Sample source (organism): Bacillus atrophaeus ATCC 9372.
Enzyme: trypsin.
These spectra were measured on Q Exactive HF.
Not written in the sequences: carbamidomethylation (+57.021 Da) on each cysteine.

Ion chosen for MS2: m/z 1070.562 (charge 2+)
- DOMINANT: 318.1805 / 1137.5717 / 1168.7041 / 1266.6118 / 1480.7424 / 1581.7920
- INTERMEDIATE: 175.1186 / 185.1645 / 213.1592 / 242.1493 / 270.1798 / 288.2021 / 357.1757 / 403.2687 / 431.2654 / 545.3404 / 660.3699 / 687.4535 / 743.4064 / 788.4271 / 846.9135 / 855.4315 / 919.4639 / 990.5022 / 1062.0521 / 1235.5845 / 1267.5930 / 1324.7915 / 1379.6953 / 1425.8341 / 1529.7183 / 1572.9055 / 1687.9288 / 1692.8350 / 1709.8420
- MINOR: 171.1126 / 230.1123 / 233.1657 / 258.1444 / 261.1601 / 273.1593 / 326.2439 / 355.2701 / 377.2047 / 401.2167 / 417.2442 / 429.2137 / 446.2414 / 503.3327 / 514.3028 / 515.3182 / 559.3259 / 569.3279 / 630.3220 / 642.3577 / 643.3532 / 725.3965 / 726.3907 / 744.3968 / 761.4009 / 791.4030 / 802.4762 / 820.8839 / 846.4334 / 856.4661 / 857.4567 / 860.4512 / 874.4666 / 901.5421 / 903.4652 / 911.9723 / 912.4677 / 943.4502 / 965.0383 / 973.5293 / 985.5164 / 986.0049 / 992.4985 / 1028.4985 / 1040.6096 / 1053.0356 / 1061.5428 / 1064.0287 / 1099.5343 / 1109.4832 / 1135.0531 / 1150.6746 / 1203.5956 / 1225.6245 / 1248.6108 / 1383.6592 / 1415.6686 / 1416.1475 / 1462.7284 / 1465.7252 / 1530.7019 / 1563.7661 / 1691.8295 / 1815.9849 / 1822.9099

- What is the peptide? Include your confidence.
  LGFIQTTLEFAMQDKELR (very high)

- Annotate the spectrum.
  175.1186 y1 | 288.2021 y2 | 417.2442 y3 | 545.3404 y4 | 788.4271 y6 | 919.4639 y7 | 990.5022 y8 | 1137.5717 y9 | 1266.6118 y10 | 1379.6953 y11 | 1581.7920 y13 | 791.4030 y13(2+) | 1709.8420 y14 | 855.4315 y14(2+) | 911.9723 y15(2+) | 171.1126 b2 | 318.1805 b3 | 431.2654 b4 | 559.3259 b5 | 660.3699 b6 | 1480.7424 b13 | 1248.6108 y10-18 | 1563.7661 y13-18 | 1691.8295 y14-18 | 1692.8350 y14-17 | 846.9135 y14-17(2+) | 903.4652 y15-17(2+) | 642.3577 b6-18 | 743.4064 b7-18 | 744.3968 b7-17 | 1462.7284 b13-18 | 403.2687 a4 | 1061.5428 precursor-18(2+) | 1062.0521 precursor-17(2+) | 230.1123 int(QT) | 233.1657 int(FI-28) | 242.1493 int(IQ) | 258.1444 int(KE) | 261.1601 int(FI) | 446.2414 int(GFIQ) | 912.4677 y15(2+)+i

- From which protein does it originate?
  UTP--glucose-1-phosphate uridylyltransferase (BATR1942_15735, A0ABM5M1Q4), residues 259 to 276.

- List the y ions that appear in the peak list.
  y1, y2, y3, y4, y6, y7, y8, y9, y10, y11, y13, y14 and y15.

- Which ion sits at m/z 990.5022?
  The peak at m/z 990.5022 is y8: the last 8 residues (AMQDKELR), charge 1+.